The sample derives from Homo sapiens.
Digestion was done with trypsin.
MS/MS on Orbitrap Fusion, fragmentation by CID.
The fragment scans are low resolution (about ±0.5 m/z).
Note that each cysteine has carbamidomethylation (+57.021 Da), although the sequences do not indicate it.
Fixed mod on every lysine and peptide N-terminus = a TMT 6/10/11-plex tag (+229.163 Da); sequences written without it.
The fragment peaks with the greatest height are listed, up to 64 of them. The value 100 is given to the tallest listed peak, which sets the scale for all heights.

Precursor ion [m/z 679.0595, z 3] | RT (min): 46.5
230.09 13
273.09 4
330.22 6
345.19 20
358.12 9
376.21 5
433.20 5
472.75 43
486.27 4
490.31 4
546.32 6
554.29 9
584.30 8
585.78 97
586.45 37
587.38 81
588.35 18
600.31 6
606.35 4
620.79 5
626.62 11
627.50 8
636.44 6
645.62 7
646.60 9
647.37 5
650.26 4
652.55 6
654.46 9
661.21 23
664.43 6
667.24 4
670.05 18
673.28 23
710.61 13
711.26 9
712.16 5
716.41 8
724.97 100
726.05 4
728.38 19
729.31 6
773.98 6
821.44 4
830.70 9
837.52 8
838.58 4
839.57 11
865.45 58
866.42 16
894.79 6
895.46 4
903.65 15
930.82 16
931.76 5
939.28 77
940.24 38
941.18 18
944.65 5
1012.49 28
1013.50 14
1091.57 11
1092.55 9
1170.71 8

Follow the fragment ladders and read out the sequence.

Precursor at m/z 679.0595 and 3+, hence neutral mass 2034.157 Da.

Beginning at water plus a proton (19.018), read the y ions from the C-terminus:
y1 376.21: +357.19 = K(+229.16)
y? 490.31: +114.10 = possibly N, or G + G
y? 587.38: +97.07 = P
y? 944.65: +357.27 = K(+229.16)
y? 1170.71: +226.06 = perhaps E + P, or L/I + L/I (order unknown)
Delta (MH+ - last y): 864.45 = residues left unassigned

b ladder, read from the N-terminal end, beginning with a proton (1.007):
b2 486.27: +485.26 = possibly Q + Q, after taking off the terminal +229.16
b3 600.31: +114.04 = N
b4 728.38: +128.07 = Q
b5 865.45: +137.07 = H
b7 1091.57: +226.12 = perhaps E + P, or L/I + L/I (order unknown)

Sequence with mass gaps: [485.26 Da]NQH[226.12 Da]KP[114.10 Da]K.

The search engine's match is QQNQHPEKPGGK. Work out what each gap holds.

(+229.16)-QQ weighs 485.280, for the gap of 485.26.
PE weighs 226.095, for the gap of 226.12.
GG weighs 114.043, for the gap of 114.10.
Total: 2034.158 Da calculated, 2034.157 Da from the precursor.

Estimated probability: 99%
Explained peaks: a1+ (330.22) | b1+ or y1-H2O+ (358.12) | y1+ (376.21) | b6-H2O++ or y5++ (472.75) | b2+ (486.27) | y3+ (490.31) | b7++ (546.32) | b11+++ or y11-H2O+++ (554.29) | y7++ (585.78) | y4+ (587.38) | y4+ M+1 (588.35) | b3+ (600.31) | y8++ (654.46) | precursor-H2O+++ (673.28) | b4-NH3+ (711.26) | b4-NH3+ M+1 (712.16) | b8++ (724.97) | b4+ (728.38) | b4+ M+1 (729.31) | b11-H2O++ (821.44) | b11++ or y11-H2O++ (830.70) | a5+ (837.52) | y11++ (839.57) | b5+ (865.45) | b5+ M+1 (866.42) | y5+ (944.65) | b7+ (1091.57) | b7+ M+1 (1092.55) | y7+ (1170.71)